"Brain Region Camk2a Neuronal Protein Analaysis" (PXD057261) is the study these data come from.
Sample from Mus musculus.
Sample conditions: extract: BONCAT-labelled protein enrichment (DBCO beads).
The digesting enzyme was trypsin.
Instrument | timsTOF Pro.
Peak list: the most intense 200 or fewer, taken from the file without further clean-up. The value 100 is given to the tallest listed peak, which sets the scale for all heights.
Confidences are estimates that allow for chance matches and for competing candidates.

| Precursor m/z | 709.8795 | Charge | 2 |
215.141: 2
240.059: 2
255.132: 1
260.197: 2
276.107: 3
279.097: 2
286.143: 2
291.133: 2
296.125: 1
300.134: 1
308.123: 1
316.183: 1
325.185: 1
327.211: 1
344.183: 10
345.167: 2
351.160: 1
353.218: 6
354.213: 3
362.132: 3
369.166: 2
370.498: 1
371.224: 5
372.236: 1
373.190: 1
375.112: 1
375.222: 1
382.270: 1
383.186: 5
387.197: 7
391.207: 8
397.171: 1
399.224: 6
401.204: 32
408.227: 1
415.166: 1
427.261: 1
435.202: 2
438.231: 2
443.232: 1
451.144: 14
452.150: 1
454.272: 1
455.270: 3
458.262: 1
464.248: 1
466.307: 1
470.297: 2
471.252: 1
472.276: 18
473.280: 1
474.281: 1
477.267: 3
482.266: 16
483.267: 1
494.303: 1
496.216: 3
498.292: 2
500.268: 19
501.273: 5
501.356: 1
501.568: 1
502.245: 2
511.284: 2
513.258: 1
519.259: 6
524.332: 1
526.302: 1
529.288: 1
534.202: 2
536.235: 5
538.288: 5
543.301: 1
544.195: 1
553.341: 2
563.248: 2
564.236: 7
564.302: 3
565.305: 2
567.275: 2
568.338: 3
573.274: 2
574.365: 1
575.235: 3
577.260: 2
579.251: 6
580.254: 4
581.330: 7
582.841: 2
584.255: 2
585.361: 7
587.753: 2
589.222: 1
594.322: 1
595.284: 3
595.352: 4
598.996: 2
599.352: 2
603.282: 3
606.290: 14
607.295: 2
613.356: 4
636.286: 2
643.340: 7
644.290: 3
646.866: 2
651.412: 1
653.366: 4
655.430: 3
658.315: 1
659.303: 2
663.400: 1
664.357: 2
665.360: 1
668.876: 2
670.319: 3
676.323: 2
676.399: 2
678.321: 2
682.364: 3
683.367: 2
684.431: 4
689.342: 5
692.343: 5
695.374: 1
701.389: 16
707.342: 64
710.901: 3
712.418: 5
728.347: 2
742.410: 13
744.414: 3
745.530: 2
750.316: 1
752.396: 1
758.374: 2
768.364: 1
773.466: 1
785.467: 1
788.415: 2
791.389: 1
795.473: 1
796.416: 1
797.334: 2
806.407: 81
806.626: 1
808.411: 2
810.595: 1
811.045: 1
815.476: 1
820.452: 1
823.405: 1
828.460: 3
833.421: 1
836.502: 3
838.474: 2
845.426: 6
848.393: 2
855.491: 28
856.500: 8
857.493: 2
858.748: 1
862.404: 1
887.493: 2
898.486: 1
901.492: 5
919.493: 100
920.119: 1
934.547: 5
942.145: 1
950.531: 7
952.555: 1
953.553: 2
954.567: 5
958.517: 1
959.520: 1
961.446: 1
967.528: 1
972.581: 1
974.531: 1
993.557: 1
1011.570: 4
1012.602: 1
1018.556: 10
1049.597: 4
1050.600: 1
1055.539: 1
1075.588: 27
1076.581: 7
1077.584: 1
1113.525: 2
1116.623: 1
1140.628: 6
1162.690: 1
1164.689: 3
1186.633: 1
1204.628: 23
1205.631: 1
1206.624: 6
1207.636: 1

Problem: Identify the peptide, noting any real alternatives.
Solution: TIEGVIVTSQM(ox)PK
Match confidence: confident, 99%

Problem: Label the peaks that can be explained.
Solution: 215.14: b2, 316.18: a3, 344.18: b3, 345.17: y6-H2O(2+), 373.19: y3-H2O, 383.19: b4-H2O, 391.21: y3, 399.22: internal-IEGV, 401.20: b4, 472.28: a5, 473.28: a5 iso1, 482.27: b5-H2O, 483.27: b5-H2O iso1, 500.27: b5, 501.27: b5 iso1, 519.26: y4, 529.29: y10-H2O(2+), 538.29: y10(2+), 585.36: a6, 595.35: b6-H2O, 606.29: y5, 607.30: y5 iso1, 613.36: b6, 643.34: y6-CH4SO, 684.43: a7, 689.34: y6-H2O, 707.34: y6, 712.42: b7, 742.41: y7-CH4SO, 795.47: b8-H2O, 806.41: y7, 855.49: y8-CH4SO, 856.50: y8-CH4SO iso1, 901.49: y8-H2O, 919.49: y8, 954.57: y9-CH4SO, 1018.56: y9, 1075.59: y10, 1140.63: y11-CH4SO, 1186.63: y11-H2O, 1204.63: y11, 1205.63: y11 iso1

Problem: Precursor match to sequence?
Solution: Against the calculated m/z of 709.8816, the error is -3.0 ppm.

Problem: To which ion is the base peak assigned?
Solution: m/z 919.493 is assigned as y8, that is, the last 8 residues (IVTSQMPK), charge 1+.